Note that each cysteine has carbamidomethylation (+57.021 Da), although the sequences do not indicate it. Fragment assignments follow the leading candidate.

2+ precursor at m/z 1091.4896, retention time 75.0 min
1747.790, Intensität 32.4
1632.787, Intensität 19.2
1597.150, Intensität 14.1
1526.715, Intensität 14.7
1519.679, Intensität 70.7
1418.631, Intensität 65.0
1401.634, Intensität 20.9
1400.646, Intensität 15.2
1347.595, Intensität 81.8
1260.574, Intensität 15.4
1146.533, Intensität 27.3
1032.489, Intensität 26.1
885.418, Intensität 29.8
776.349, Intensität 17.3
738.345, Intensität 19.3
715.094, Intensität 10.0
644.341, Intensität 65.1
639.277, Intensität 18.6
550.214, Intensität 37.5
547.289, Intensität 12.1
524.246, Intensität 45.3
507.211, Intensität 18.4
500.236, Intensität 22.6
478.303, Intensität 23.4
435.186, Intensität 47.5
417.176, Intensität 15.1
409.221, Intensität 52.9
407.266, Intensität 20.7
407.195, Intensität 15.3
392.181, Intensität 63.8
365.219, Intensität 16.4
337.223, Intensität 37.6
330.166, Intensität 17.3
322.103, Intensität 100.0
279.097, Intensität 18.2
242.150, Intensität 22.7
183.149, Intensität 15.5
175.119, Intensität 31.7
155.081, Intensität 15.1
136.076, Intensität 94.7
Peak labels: y1 +R at 175.119, y3 +YA at 409.221, y4 +D at 524.246, y5 +D at 639.277, y6 +V at 738.345, y7 +F at 885.418, y8 +F at 1032.489, y9 +N at 1146.533, y10 +N at 1260.574, y11 +S at 1347.595, y12 +A at 1418.631, y13 +T at 1519.679, y14 +L at 1632.787, y15 +D at 1747.790, b2 +[Carbamyl]-DY at 322.103, b3 +L at 435.186, b4 +D at 550.214, y4-NH3 at 507.211, y12-H2O at 1400.646, y12-NH3 at 1401.634, b3-H2O at 417.176, a3 at 407.195, DY internal at 279.097, DLT internal at 330.166, YLD internal at 392.181, Imm-Y at 136.076
Shortlist:
1. [Carbamyl]-DYLDLTASNNFFVDDYAR - high
Modifications: carbamylation on the N-terminus | Calculated monoisotopic mass: 2180.9651 Da | Matched intensity: 76% | Protein match: UDP-glucose:glycoprotein glucosyltransferase 1 (UGGT1, Q9NYU2) | Species: Homo sapiens | Residues whose order the peaks leave open: D1-Y2, Y16-A17

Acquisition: Material from Homo sapiens was analysed. Conditions of this sample: clinical group: histologically normal; time: adult; material: monocytes; extract: basic reversed-phase peptide fractionation; method: basic reversed-phase fractionation, LTQ Orbitrap Elite; fraction: 13. enzyme=trypsin. Fragmentation | HCD.